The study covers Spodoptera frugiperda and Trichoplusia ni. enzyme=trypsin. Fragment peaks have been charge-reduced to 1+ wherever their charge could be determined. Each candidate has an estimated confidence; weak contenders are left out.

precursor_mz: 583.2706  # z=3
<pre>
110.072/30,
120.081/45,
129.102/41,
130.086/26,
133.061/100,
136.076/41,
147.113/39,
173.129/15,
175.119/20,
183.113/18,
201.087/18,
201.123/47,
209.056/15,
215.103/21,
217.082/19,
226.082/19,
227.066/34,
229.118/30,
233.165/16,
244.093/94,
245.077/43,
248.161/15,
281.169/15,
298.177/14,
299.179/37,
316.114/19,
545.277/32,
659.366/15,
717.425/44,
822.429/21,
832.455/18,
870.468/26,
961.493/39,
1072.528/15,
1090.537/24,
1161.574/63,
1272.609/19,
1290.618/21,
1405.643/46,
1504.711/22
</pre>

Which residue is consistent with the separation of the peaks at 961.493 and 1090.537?
The interval measures 129.044 and matches glutamate (E), residue mass 129.043.

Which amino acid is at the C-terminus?
Lysine, i.e. K.

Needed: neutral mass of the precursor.
Multiplying (m/z − 1.00728) by 3 gives a neutral mass of 1746.790 Da.

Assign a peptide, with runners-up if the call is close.
DQVDEAEEDLREATK
ID confidence: 99%
Could also be: none in contention

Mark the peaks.
129.10,y1-H2O
130.09,y1-NH3
147.11,y1
201.09,internal EA
201.12,internal DL-CO
215.10,internal VD
217.08,internal DE-CO
226.08,b2-H2O
227.07,b2-NH3
229.12,internal DL
244.09,b2
245.08,internal DE
248.16,y2
316.11,internal DEA
717.43,y6
832.46,y7
961.49,y8
1072.53,y9-H2O
1090.54,y9
1161.57,y10
1272.61,y11-H2O
1290.62,y11
1405.64,y12
1504.71,y13

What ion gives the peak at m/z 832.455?
m/z 832.455: y7, the last 7 residues (DLREATK), charge 1+.